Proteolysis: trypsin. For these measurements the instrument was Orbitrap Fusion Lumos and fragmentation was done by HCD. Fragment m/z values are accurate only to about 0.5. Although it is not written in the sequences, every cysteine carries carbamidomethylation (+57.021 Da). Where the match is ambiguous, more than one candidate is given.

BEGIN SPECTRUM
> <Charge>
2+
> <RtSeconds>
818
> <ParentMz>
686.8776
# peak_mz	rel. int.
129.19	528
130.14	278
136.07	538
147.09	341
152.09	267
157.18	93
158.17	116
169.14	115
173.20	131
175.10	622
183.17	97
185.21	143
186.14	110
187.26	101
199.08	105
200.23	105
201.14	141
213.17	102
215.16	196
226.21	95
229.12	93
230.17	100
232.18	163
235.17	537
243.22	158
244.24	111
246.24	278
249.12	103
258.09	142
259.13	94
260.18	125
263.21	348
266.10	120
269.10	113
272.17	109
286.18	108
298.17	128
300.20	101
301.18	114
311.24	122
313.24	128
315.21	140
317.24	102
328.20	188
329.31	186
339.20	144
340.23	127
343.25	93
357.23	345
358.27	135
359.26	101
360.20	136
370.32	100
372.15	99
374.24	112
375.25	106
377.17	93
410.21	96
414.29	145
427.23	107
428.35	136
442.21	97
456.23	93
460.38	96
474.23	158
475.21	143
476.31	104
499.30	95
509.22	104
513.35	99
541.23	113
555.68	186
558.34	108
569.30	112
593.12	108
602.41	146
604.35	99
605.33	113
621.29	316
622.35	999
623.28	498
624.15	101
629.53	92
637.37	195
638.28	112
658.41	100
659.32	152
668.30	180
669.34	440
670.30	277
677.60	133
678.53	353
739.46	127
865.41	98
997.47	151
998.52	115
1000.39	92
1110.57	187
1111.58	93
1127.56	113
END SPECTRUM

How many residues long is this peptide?
It contains 11 residues.

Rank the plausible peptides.
VYLEEHKVEVK (almost certain)

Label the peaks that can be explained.
- 136.07: imm(Y)
- 147.09: y1
- 229.12: y2-NH3
- 235.17: a2
- 246.24: y2
- 263.21: b2
- 357.23: y3-H2O
- 370.32: y6^2
- 456.23: y4-H2O
- 474.23: y4
- 602.41: y5
- 637.37: y10^2
- 739.46: y6
- 997.47: y8
- 1110.57: y9
- 1111.58: y9+i
- 1127.56: b9

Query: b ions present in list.
b2 and b9.

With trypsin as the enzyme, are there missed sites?
The number of missed sites is 1: after K7.

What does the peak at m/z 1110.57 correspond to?
The ion y9 accounts for m/z 1110.57: the last 9 residues (LEEHKVEVK), charge 1+.

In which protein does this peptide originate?
Glucokinase (glk, P0A6V9), residues 47 to 57.